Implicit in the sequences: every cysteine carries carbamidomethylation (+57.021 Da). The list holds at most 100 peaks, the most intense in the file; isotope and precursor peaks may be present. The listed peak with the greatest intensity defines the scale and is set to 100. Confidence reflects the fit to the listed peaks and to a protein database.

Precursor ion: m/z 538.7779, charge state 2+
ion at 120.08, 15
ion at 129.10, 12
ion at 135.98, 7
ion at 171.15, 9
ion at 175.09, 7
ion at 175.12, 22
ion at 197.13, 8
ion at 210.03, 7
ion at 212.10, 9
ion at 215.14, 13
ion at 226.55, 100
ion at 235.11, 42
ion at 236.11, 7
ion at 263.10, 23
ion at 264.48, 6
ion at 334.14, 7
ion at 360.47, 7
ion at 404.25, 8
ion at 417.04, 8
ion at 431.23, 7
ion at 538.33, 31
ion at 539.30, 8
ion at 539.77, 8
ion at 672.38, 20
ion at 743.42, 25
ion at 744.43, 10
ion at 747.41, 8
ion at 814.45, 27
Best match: DFAAQQLQR
Estimated probability: 99%
Monoisotopic mass: 1075.5411 Da
Precursor error: +0.2 ppm
Bond coverage: 4 of 8
Observed mass: 1075.541 Da
Residues whose order the peaks leave open: D1-F2, Q5-Q8
Fragment assignments: a2 = 235.11, y7 = 814.45, y6 = 743.42, b2 = 263.10, y1 = 175.12, y5 = 672.38, imm. F = 120.08, y6 M+1 = 744.43, b3 = 334.14, a2 M+1 = 236.11

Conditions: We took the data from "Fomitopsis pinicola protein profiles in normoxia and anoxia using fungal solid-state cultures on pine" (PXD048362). The sample material stems from Fomitopsis pinicola. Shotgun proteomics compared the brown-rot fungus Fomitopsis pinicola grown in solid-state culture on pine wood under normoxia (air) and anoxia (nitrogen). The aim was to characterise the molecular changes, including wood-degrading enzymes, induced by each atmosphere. The protease used was trypsin. Data acquired on Orbitrap Exploris 480.